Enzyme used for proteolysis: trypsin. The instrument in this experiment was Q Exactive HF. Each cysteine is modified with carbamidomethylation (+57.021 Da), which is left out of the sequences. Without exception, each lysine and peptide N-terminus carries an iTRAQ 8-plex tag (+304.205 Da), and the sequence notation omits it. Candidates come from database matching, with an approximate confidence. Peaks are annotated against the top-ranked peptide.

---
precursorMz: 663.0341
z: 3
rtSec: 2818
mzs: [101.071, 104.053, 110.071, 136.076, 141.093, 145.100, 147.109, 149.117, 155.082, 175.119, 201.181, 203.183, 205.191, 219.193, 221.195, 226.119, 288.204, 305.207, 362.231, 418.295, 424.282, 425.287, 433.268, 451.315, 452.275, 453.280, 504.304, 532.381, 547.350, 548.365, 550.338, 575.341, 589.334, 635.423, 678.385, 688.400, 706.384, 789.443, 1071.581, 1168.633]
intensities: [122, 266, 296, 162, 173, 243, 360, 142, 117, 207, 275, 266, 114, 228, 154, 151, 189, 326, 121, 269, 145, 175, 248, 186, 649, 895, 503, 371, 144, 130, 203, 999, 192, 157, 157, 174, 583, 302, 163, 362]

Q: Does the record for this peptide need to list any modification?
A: None.

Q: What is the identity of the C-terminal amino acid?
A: Arginine (R).

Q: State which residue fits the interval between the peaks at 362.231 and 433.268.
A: It works out to 71.037, which fits alanine (A) (residue mass 71.037).

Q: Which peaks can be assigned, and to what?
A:
  175.119 y1 +R
  288.204 y2 +I
  589.334 y5 +ATE
  688.400 y6 +V
  789.443 y7 +T
  1071.581 y10 +GPQ
  1168.633 y11 +P
  362.231 b1 +G
  433.268 b2 +A
  504.304 b3 +A
  575.341 b4 +A
  706.384 b5 +M
  547.350 a4
  678.385 a5
  101.071 imm(Q)
  104.053 imm(M)

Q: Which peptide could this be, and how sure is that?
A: GAAAMIPGPQTVATEIR (prob. 99%)

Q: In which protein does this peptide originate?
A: Protein 4.1 (A0A8C2SED1), residues 1502 to 1518 (shared; other genes: 8).

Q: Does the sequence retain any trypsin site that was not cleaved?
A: No missed cleavages.